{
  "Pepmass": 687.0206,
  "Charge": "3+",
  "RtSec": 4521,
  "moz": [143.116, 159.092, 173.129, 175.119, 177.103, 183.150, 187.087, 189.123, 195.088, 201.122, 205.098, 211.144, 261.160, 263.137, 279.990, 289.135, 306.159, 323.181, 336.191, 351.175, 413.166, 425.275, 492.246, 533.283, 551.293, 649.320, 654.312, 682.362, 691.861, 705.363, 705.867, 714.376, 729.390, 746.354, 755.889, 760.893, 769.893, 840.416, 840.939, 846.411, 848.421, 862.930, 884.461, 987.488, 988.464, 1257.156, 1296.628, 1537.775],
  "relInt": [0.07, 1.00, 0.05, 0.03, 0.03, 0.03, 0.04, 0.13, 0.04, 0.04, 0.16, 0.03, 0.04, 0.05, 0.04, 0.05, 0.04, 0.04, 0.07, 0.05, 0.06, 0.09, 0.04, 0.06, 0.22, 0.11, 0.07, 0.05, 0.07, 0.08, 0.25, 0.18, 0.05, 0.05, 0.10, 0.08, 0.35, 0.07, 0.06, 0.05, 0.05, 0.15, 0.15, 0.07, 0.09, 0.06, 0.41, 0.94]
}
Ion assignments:
189.123: y2 +GL
336.191: y3 +F
351.175: b4
551.293: b6 +TV
1296.628: b13
705.363: b14++ +L
1537.775: b15 +Q
533.283: b6-H2O
323.181: a4
173.129: internal TV-CO
177.103: internal FG-CO
195.088: internal GH
201.122: internal TV
205.098: internal FG
413.166: internal PEAD
654.312: internal PEADLQ
159.092: immonium W
Possible peptides:
  GVGHTVPVHPEADLQWFGL, 0.90
Molecular formula: C96H139N25O26; Calculated monoisotopic mass: 2058.0323 Da; Error: +3.7 ppm; Explained intensity: 57%; Bond coverage: 7 of 18; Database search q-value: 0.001; Taxon: Sordaria macrospora; Order taken from the database: G1-H4, T5-V6, P7-D13, G18-L19

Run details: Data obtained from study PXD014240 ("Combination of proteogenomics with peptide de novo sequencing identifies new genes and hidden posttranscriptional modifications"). Sample species: Sordaria macrospora. The sample: strain: R19027 (wild type); genotype: wild type; genome: PRJNA391581; material: mycelium; time: 7 days; medium: BMM liquid medium; method: trypsin digestion, pH 8. Peptides were produced with trypsin as the protease.